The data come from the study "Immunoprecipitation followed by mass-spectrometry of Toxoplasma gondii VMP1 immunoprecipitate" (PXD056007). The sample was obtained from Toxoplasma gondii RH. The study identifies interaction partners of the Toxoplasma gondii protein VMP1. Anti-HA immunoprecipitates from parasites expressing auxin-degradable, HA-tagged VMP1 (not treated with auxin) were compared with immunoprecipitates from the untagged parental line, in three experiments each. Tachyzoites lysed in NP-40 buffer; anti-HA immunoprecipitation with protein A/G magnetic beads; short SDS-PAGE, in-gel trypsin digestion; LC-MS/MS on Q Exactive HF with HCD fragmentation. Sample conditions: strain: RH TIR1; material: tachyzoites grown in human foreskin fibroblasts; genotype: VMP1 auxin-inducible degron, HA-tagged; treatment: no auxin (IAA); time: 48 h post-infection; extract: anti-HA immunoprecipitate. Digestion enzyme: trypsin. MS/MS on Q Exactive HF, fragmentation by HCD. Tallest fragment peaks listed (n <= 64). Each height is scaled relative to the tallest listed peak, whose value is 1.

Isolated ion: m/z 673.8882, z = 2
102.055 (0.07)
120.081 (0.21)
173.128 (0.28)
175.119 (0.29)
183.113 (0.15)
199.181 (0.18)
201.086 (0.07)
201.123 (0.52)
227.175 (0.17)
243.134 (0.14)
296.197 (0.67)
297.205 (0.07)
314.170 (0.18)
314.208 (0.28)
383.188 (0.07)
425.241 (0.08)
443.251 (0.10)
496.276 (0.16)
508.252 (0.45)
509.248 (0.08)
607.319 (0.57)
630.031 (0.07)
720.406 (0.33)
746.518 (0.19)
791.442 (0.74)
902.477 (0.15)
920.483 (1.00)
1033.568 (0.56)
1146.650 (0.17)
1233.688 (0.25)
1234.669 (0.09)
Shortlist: {"ISLLEALVGFER": "firm, 99%"}
Modifications: none; Calculated monoisotopic mass: 1345.7606 Da; Mass error: +1.0 ppm; Explained intensity: 90%; Bonds covered: 9 of 11; Protein match: DnaJ protein, putative (BN1205_076080, B6KB69); Location: 306-317; Species: Toxoplasma gondii; Observed mass: 1345.762 Da
What each peak is: immonium E at 102.055, immonium F at 120.081, a2 at 173.128, y1 at 175.119, b2-H2O at 183.113, int LL-CO at 199.181, int EA at 201.086, b2 at 201.123, int LL at 227.175, int LE at 243.134, b3-H2O at 296.197, int LEA at 314.170, b3 at 314.208, int SLLE at 443.251, y4 at 508.252, y5 at 607.319, y6 at 720.406, y7 at 791.442, y8-H2O at 902.477, y8 at 920.483, y9 at 1033.568, y10 at 1146.650, y11 at 1233.688